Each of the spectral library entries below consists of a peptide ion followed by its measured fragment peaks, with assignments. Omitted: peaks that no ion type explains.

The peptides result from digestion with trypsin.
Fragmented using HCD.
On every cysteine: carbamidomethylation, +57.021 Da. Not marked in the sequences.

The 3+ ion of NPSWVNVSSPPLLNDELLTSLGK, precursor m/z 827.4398
[
173.127 17 = int. SL-CO
183.148 30 = int. PL-CO
185.091 23 = int. PS
186.123 40 = y2-H2O
201.122 24 = int. SL
204.133 79 = y2
211.143 28 = int. PL
212.102 30 = b2
214.117 18 = int. VN
228.133 19 = int. LN
281.123 29 = b3-H2O
308.195 43 = int. PPL
313.186 21 = int. VNV
317.216 34 = y3
358.159 31 = int. DEL
404.248 73 = y4
421.281 25 = int. PPLL
467.201 29 = b4-H2O
470.240 17 = int. PSWV
505.297 78 = y5
535.323 20 = int. PPLLN
567.254 33 = b5-NH3
584.281 45 = b5
618.378 49 = y6
650.347 33 = int. PPLLND
658.371 18 = y12^2
681.284 21 = b6-NH3
683.350 26 = int. PSWVNV
698.318 53 = b6
706.900 17 = y13^2
731.462 30 = y7
755.429 100 = y14^2
779.392 22 = b7-H2O
780.372 39 = b7-NH3
797.391 46 = b7
798.407 23 = b7 iso1
860.507 26 = y8
953.450 43 = b9-H2O
954.440 29 = b9-NH3
975.527 33 = y9
1089.577 61 = y10
1202.660 33 = y11
1412.788 23 = y13
]
Confidence: 99%